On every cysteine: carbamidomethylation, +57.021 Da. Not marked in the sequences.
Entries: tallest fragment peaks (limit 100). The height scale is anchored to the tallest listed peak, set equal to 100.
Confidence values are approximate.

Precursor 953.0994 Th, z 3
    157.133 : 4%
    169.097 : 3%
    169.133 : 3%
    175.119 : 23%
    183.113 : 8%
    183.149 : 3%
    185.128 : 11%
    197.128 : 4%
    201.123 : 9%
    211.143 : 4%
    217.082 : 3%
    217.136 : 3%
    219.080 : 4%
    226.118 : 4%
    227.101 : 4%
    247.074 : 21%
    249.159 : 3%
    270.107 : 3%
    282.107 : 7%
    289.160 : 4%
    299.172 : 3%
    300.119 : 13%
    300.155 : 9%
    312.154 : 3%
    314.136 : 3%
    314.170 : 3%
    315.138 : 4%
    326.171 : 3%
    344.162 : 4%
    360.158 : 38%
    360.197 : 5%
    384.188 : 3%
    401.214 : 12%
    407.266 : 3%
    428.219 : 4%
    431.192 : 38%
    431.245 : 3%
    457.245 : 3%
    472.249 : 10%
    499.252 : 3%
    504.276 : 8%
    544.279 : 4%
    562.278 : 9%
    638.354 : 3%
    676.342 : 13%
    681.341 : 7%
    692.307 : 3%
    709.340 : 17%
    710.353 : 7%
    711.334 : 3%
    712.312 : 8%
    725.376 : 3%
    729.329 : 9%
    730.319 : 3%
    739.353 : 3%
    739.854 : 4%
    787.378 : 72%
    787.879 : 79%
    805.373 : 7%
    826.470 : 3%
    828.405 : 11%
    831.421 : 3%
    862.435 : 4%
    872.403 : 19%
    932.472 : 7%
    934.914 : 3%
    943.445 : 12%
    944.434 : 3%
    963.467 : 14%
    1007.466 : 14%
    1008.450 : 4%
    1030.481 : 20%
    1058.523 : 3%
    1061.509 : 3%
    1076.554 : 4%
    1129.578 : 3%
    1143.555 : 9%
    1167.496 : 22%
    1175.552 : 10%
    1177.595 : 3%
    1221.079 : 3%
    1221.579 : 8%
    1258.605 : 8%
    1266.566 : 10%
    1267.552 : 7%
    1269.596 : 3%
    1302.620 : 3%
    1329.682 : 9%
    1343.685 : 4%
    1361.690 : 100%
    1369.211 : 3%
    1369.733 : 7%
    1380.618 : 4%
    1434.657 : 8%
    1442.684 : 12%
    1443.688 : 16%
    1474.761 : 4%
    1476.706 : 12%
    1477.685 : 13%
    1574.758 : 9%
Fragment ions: {"175.119": "y1", "289.160": "y2", "360.197": "y3", "562.278": "y5", "692.307": "y6-NH3", "709.340": "y6", "711.334": "b6-H2O", "712.312": "b6-NH3", "729.329": "b6", "828.405": "b7", "872.403": "y7", "943.445": "y8", "1030.481": "y9", "1143.555": "y10", "1258.605": "y11", "1442.684": "y13", "1443.688": "y13 13C"}
Possible sequences: {"QWGPPYVTDAEGNPSDLSAYFMAANR": 0.99}
Mods: none | Monoisotopic mass: 2856.2813 Da | Precursor error: -1.7 ppm | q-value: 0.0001 | Measured neutral mass: 2856.276 Da
Probably mixed in: LSEPPLVCAMEGFAPER, charge 2, m/z 951.96; its peaks: b2 201.123, y3 401.214, y4 472.249, y6 676.342, y9 1007.466, y10 1167.496, y11 1266.566, y13 1476.706

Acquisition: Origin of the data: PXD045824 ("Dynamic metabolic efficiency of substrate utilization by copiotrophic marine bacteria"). The study covers Alteromonas macleodii and Ruegeria pomeroyi DSS-3. Recorded for this sample: strain: DSS-3; material: cells; medium: acetate. The digestion used trypsin. Mass spectrometer: Orbitrap Fusion.